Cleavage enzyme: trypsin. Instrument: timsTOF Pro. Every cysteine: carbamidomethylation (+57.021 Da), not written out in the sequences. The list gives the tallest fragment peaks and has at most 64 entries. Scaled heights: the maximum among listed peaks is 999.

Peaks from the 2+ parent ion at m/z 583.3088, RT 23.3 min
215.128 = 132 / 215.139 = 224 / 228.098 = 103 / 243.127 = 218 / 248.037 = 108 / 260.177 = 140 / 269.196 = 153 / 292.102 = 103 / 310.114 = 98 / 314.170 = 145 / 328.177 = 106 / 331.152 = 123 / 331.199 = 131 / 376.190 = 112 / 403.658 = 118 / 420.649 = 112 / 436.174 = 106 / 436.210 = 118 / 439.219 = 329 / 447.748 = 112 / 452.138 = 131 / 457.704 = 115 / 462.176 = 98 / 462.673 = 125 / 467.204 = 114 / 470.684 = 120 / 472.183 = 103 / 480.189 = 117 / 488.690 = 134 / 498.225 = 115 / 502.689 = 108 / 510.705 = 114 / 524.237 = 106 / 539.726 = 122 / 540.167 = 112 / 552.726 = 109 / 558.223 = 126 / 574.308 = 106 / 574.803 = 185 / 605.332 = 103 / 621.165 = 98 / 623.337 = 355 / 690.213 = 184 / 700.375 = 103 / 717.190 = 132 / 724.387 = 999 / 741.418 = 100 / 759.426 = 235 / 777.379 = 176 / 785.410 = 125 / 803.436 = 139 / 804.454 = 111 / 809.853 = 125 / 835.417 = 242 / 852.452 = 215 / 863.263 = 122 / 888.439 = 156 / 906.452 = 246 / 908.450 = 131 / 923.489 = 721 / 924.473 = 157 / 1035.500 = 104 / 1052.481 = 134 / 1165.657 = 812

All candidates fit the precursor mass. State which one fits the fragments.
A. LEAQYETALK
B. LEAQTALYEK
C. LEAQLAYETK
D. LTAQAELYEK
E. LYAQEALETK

Option: B; peptide: LEAQTALYEK.

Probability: 99%
Ions assigned: 215.14: a2, 314.17: b3, 439.22: y3, 574.31: precursor-18^2, 574.80: precursor-17^2, 605.33: y5-18, 623.34: y5, 724.39: y6, 835.42: y7-17, 852.45: y7, 906.45: y8-17, 923.49: y8, 1035.50: y9-17